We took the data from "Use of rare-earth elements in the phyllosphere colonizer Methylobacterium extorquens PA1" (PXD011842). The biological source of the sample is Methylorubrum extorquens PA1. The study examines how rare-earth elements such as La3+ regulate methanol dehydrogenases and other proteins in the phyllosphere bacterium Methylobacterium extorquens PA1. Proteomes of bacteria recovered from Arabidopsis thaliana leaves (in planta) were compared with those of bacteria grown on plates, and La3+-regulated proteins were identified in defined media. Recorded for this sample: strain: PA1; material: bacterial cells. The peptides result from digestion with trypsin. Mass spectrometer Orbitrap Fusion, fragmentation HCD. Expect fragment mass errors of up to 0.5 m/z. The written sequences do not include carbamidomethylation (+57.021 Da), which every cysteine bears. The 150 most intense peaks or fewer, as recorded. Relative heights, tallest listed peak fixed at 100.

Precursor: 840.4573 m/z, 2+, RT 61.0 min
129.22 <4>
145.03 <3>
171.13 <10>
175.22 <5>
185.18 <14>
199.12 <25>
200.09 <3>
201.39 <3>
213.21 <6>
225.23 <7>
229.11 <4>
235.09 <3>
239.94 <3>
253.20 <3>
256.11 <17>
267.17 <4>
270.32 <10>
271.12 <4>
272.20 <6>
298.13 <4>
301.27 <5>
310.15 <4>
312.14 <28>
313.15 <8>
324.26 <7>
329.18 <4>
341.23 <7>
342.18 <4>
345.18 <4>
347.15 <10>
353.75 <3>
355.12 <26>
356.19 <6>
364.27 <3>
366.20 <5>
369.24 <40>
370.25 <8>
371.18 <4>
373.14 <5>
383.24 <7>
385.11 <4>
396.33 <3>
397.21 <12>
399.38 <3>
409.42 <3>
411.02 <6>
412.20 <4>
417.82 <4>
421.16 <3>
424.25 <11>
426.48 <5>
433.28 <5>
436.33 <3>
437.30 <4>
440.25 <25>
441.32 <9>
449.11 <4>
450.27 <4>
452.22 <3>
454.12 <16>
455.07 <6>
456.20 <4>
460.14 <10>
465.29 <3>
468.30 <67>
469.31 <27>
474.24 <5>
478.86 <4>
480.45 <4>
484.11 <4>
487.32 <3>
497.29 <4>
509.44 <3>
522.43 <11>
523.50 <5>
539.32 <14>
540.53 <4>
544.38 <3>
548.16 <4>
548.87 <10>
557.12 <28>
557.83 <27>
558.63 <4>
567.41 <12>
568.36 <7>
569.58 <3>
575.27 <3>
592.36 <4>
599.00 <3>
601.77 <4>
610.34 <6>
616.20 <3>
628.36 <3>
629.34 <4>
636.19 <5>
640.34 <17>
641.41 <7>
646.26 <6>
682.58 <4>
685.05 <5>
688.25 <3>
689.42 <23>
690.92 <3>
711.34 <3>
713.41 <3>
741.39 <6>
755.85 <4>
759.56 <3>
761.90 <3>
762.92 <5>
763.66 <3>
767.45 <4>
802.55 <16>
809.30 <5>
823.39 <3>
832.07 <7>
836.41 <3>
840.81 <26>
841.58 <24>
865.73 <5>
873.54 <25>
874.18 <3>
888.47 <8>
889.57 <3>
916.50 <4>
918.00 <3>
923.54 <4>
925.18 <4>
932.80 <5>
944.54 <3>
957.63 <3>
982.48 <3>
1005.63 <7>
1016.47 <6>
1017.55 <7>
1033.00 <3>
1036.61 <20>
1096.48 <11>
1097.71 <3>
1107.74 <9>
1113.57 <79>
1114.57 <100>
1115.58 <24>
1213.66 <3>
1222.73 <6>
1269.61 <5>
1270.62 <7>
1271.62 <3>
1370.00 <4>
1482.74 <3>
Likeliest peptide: VVLVGVPGAFTPACHR
How sure: 99%
Modified residues: only the fixed ones
Molecular formula: C76H122N22O19S
Calculated monoisotopic mass: 1678.8977 Da
Precursor mass error: +1.4 ppm
Share of listed intensity explained: 30%
Cleavages seen: 8 of 15
Ions assigned:
m/z 171.13: a2
m/z 175.22: y1
m/z 199.12: b2
m/z 312.14: y2 or b3
m/z 383.24: a4
m/z 440.25: a5
m/z 450.27: b5-H2O
m/z 454.12: y3-H2O
m/z 468.30: b5
m/z 469.31: b5 isotope
m/z 539.32: a6
m/z 557.12: y10++
m/z 567.41: b6
m/z 640.34: y5
m/z 641.41: y5 isotope
m/z 888.47: y7
m/z 889.57: y7 isotope
m/z 1016.47: y9
m/z 1096.48: y10-NH3
m/z 1113.57: y10
m/z 1269.61: y12